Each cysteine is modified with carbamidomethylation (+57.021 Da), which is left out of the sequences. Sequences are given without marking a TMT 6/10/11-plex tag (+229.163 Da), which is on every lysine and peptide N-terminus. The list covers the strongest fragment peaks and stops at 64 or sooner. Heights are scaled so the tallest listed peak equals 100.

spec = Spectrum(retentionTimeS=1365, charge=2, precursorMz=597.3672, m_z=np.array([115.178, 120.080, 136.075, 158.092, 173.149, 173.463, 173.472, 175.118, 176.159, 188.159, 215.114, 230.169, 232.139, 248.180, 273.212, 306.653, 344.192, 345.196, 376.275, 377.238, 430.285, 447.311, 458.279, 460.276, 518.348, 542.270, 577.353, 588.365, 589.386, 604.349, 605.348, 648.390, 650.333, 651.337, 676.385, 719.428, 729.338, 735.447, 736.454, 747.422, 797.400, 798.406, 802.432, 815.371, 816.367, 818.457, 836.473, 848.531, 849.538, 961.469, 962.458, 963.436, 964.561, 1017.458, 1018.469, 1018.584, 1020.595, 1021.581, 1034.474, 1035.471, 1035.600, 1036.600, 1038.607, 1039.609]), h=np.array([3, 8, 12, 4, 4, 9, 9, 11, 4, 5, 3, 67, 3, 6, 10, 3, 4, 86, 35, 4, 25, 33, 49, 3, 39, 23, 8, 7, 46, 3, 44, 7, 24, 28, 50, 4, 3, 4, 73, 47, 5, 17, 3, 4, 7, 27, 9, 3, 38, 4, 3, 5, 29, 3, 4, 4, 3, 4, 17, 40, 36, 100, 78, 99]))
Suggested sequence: DIFAAAK [0.99]
Explained intensity: 51% | Bond coverage: 6 of 6 | Observed mass: 1192.720 Da | Order taken from the database: none
Peak identities: 120.08 (immonium F); 230.17 (intact tag); 345.20 (b1); 376.28 (y1); 430.29 (a2); 447.31 (y2); 458.28 (b2); 518.35 (y3); 577.35 (a3); 588.37 (precursor-18^2); 589.39 (y4); 605.35 (b3); 648.39 (a4); 676.39 (b4); 719.43 (y5-17); 736.45 (y5); 747.42 (b5); 818.46 (b6); 849.54 (y6)

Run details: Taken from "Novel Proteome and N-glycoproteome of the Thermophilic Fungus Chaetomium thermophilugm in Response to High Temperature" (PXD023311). Organism: Thermochaetoides thermophila. The sample: strain: CGMCC 3.17990; material: mycelium; medium: CCM medium; time: 3 days growth; temperature: 30, 50 and 55 °C mixed in one TMT set; fraction: 12. Proteolysis was carried out with trypsin. MS/MS on Q Exactive Plus, fragmentation by HCD.